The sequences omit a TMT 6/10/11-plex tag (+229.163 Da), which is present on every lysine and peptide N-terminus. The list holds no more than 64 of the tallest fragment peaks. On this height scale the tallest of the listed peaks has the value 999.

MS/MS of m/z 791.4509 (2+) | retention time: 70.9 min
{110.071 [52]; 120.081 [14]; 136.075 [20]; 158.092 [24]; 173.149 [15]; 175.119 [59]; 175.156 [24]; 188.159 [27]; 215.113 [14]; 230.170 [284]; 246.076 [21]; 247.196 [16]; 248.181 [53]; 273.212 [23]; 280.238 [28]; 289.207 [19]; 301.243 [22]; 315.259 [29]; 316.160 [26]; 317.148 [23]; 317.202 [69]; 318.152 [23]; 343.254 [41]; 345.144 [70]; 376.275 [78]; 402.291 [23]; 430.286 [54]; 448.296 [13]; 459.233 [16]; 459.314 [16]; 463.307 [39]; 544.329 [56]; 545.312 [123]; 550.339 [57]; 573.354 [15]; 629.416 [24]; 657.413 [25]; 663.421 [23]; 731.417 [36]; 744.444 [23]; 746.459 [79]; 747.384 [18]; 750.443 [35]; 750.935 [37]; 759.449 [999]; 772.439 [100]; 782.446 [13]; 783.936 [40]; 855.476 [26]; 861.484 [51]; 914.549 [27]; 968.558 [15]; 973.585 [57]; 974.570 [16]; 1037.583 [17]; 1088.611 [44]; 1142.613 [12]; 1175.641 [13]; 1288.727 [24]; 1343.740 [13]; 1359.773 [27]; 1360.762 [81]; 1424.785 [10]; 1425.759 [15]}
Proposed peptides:
  SINIDM(ox)ISSK (99%)
Intensity explained: 63%
Bond coverage: 9 of 9
Protein: Eukaryotic translation initiation factor 3 subunit E (PF3D7_0528200, Q8I3I5)
Organism: Plasmodium falciparum
Order not fixed by the main ion series: none
Interpreted peaks: tag ion (230.170); a1+ (289.207); b1+ (317.202); y1+ (376.275); a2+ (402.291); b2+ (430.286); y2+ (463.307); b3+ (544.329); y3+ (550.339); a4+ (629.416); b4+ (657.413); y4+ (663.421); a5+ (744.444); y5-CH4SO+ (746.459); parent-CH4SO++ (759.449); b5+ (772.439); parent-H2O++ (782.446); b6-CH4SO+ (855.476); y6-CH4SO+ (861.484); b7-CH4SO+ (968.558); y7-CH4SO+ (974.570); y8-CH4SO+ (1088.611)

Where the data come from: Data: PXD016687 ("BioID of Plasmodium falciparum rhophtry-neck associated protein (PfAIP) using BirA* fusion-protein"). The sample was obtained from Plasmodium falciparum. The study characterises the rhoptry protein ARO and its interacting protein AIP in Plasmodium falciparum and their role in red blood cell invasion. Proximity biotinylation (DiQ-BioID) was used: parasites expressing PfAIP-2xFKBP-GFP and a mCherry-FRB-BirA* ligase were split into rapalog-treated and untreated cultures, biotinylated proteins were enriched and compared by TMT labelling. Schizont-stage infected erythrocytes purified, lysed; streptavidin pull-down of biotinylated proteins, on-bead trypsin digestion, TMT6plex labelling and pooling; nanoLC C18 (HSS T3), Q Exactive Plus, positive DDA. The protein sample was treated with trypsin for digestion.